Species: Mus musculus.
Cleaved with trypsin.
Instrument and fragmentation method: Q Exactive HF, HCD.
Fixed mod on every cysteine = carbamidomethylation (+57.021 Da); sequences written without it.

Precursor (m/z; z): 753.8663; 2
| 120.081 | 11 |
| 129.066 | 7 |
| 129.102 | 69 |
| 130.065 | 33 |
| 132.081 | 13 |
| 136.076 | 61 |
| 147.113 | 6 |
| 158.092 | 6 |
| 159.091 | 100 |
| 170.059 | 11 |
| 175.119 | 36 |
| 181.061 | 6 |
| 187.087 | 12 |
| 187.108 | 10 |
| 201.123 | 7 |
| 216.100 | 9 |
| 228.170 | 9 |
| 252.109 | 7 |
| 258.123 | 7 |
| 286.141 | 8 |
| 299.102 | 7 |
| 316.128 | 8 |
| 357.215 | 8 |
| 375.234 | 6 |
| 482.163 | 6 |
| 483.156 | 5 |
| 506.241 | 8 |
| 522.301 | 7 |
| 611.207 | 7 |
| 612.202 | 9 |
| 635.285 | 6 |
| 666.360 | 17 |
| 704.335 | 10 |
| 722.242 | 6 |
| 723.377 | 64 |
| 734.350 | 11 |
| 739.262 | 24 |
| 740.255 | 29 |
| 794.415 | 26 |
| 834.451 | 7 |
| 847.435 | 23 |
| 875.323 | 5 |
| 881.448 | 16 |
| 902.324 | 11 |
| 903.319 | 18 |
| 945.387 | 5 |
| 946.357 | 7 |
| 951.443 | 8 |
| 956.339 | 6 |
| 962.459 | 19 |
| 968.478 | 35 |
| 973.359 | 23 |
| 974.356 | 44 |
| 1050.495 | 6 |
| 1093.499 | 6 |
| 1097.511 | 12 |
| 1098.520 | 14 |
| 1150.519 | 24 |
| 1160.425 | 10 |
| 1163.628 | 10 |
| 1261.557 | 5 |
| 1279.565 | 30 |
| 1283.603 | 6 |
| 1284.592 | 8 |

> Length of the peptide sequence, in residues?
Length: 13 residues.

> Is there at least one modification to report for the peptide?
Yes. Present: deamidation on N6.

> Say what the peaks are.
y1-NH3 at 158.092 | y1 at 175.119 | b2 at 228.170 | b3 at 357.215 | y4 at 506.241 | y5 at 635.285 | y12^2 at 704.335 | y6 at 734.350 | y7 at 847.435 | y8 at 962.459 | y9 at 1093.499 | y10 at 1150.519 | y11-H2O at 1261.557 | y11 at 1279.565

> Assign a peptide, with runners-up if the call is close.
VKEGMN[+0.9840]IVEAMER
Match confidence: 99%

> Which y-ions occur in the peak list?
y1, y4, y5, y6, y7, y8, y9, y10, y11 and y12.